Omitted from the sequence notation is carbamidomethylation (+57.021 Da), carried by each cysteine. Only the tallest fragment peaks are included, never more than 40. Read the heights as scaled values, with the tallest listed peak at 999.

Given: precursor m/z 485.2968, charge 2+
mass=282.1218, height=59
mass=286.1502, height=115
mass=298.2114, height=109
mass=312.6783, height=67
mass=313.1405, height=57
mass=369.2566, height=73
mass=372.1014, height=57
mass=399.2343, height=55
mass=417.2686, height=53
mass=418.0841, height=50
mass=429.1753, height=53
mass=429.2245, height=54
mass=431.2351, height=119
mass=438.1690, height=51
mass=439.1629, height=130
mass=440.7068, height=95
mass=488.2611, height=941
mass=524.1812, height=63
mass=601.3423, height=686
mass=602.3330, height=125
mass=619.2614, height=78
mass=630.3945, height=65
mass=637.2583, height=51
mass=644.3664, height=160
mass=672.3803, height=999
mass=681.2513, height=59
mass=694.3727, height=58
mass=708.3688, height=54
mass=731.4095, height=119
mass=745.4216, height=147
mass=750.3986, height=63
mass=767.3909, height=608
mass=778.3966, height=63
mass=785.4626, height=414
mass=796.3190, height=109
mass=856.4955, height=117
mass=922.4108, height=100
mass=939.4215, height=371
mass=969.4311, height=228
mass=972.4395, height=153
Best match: IALALGGGAAR (0.99)
Modified residues: none; Formula: C42H76N14O12; Calculated mass: 968.5767 Da; Precursor mass error: +2.4 ppm; Cleavages seen: 6 of 10; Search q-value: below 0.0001; Protein match: PNPLA domain-containing protein (BruAb1_1082, Q57D59); Location: 36-46; Precursor neutral mass: 968.579 Da; Order not fixed by the main ion series: G7-R11
Labelled peaks:
y5	431.24
y6	488.26
y7	601.34
y8	672.38
y9	785.46
y10	856.50
b3	298.21
b4	369.26

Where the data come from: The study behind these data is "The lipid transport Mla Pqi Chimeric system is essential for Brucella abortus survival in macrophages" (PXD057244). Taxon: Brucella abortus. Sample conditions: material: cell lysate; extract: Strep-tag affinity pull-down of MpcA (MagStrep XT beads). Protease used: trypsin. The spectra were recorded on timsTOF Pro.